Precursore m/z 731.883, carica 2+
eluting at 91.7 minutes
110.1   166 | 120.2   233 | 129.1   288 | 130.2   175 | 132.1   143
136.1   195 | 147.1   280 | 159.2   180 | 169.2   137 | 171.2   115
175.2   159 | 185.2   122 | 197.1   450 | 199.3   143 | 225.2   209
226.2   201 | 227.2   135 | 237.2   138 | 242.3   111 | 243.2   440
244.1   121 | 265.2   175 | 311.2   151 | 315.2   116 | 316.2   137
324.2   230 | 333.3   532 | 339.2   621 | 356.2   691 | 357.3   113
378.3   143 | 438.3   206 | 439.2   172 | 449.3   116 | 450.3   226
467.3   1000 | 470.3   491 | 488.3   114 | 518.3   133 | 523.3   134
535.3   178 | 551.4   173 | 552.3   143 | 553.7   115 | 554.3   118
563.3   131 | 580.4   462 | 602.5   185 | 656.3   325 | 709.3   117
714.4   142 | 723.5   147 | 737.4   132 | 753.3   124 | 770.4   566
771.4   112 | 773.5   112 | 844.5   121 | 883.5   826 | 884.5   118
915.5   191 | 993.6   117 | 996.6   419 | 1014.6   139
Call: [-17.0265]-QINQLLNWHWK
P(correct): 0.99
Lower-ranked matches: none close
PTMs: cyclisation to pyroglutamate on the N-terminus
Formula: C70H99N19O16
Matched intensity: 54%
Bond coverage: 9 of 10
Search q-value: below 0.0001
Measured neutral mass: 1461.751 Da
Fragment ions: b4 467.3, y6 883.5, b3 339.2, y5 770.4, y2 333.3, y3 470.3, b5 580.4, a2 197.1, y7 996.6, y4 656.3, y1-H2O 129.1, y1 147.1, b4-NH3 450.3, b2 225.2, imm(W) 159.2, imm(H) 110.1, a3 311.2, y2-NH3 316.2, b5-NH3 563.3, y6 isotope 884.5, b8 993.6, y2-H2O 315.2, b4-H2O 449.3, y5 isotope 771.4

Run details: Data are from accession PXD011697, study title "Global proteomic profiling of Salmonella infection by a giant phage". Recorded for this sample: organism: Salmonella enterica serovar Typhimurium; material: cells; medium: M9CA medium with glucose. The protease here was trypsin. Instrument of acquisition: Orbitrap Fusion Lumos. Fragments were measured at unit resolution, so match them within 0.5 m/z.